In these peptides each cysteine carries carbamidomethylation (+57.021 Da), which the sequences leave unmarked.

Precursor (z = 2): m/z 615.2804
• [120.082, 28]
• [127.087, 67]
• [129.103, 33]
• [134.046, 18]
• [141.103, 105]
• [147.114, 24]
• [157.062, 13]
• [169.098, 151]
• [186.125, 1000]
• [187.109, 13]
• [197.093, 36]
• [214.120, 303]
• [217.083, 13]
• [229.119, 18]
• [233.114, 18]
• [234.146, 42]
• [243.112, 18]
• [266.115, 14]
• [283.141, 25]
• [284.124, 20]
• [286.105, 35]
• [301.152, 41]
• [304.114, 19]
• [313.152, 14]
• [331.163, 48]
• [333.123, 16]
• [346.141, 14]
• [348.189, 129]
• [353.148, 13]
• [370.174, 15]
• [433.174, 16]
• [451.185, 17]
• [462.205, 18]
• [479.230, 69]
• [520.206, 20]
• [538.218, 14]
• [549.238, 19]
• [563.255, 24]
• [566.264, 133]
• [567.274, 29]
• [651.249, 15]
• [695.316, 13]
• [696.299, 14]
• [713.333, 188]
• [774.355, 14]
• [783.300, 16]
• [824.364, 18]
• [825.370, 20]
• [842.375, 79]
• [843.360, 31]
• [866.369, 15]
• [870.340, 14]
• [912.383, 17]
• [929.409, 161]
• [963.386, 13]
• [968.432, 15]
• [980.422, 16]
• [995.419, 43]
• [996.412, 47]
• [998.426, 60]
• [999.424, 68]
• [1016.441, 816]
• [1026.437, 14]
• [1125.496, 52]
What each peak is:
147.11,y1
234.15,y2
348.19,y3
479.23,y4
566.26,y5
713.33,y6
842.38,y7
929.41,y8
1016.44,y9
214.12,b2
301.15,b3
996.41,b9
129.10,y1-18
331.16,y3-17
462.21,y4-17
549.24,y5-17
695.32,y6-18
824.36,y7-18
912.38,y8-17
998.43,y9-18
197.09,b2-17
283.14,b3-18
284.12,b3-17
370.17,b4-18
186.13,a2
169.10,VS-18 internal
187.11,VS internal
217.08,SE internal
286.11,SSE-18 internal
304.11,SSE internal
333.12,SMN internal
451.19,SSEF internal
120.08,F immonium
999.42,y9-18+i
Proposed peptides:
1. NVSSEFSMNSK (prob. 99%)
Modifications: none
Molecular formula: C50H80N14O20S
Backbone bonds with an ion: 9 of 10
Protein: Myosin light chain kinase 2, skeletal/cardiac muscle (MYLK2, Q9H1R3)
Protein's organism: Homo sapiens
Precursor neutral mass: 1228.546 Da

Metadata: The analysed material came from Homo sapiens. Fragmentation mode: HCD.